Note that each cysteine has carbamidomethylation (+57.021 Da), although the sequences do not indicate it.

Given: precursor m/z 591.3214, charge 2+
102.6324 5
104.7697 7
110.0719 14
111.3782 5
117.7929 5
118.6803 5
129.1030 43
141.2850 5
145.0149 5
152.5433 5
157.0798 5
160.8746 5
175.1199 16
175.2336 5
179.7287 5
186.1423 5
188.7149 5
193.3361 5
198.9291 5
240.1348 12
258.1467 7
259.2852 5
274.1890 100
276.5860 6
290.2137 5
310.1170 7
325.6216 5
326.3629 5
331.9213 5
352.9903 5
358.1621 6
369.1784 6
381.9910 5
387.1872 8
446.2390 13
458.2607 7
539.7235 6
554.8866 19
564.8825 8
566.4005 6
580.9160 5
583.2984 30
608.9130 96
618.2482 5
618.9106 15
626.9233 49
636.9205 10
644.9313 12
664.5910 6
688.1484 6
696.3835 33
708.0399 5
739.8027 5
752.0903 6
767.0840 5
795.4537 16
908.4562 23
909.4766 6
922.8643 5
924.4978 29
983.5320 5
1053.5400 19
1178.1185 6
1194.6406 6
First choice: KEEVIHGDVR (prob. 99%)
PTMs: none
Elemental formula: C50H84N16O17
Theoretical neutral mass: 1180.6200 Da
Mass error: +6.9 ppm
Bond coverage: 8 of 9
Protein's organism: Homo sapiens
Neutral mass: 1180.628 Da
Marked peaks: imm. H = 110.0719, y1 = 175.1199, b2-H2O = 240.1348, b2 = 258.1467, y2 = 274.1890, internal-HGD = 310.1170, internal-EEV = 358.1621, b3-H2O = 369.1784, b3 = 387.1872, y4 = 446.2390, y5 = 583.2984, y6 = 696.3835, y7 = 795.4537, b8 = 908.4562, y8 = 924.4978, y9 = 1053.5400

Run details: The sample analysed here came from Homo sapiens. The sample: clinical group: histologically normal; time: adult; material: heart; extract: basic reversed-phase peptide fractionation; method: basic reversed-phase fractionation, LTQ Orbitrap Velos; fraction: 17. Cleavage enzyme: trypsin. Fragmented by HCD.